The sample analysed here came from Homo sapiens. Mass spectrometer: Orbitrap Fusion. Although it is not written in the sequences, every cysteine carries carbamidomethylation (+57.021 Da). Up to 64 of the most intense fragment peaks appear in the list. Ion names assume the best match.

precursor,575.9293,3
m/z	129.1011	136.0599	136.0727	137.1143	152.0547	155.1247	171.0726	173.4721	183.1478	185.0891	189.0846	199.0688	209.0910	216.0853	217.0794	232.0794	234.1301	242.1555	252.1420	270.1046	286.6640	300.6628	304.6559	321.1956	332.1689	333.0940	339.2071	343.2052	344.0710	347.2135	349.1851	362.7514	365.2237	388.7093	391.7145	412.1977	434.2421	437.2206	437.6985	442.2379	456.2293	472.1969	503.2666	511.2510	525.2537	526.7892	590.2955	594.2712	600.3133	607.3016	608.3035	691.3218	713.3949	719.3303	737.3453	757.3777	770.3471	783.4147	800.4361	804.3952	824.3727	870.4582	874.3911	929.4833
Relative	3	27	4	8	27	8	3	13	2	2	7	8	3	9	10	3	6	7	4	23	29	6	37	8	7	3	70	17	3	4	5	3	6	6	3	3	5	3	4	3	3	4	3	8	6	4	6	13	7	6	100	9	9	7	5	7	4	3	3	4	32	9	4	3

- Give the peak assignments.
  155.1247 y1, 242.1555 y2, 339.2071 y3, 511.2510 y5, 608.3035 y6, 304.6559 y6++, 737.3453 y7, 824.3727 y8, 252.1420 b2, 365.2237 b3, 525.2537 b4, 137.1143 y1-H2O, 321.1956 y3-H2O, 590.2955 y6-H2O, 719.3303 y7-H2O, 234.1301 b2-H2O, 347.2135 b3-H2O, 594.2712 b5-H3PO4, 691.3218 b6-H3PO4, 185.0891 int PS, 189.0846 int SE-CO, 199.0688 int SE-H2O, 217.0794 int SE, 270.1046 int PGD

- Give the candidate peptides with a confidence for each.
  DK[Label:13C(6)15N(2)]LCS[Phospho]PLSEPGDPSK[Label:13C(6)15N(2)] [0.99]

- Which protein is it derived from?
  Zinc finger protein 318 (ZNF318, Q5VUA4), residues 2185 to 2199.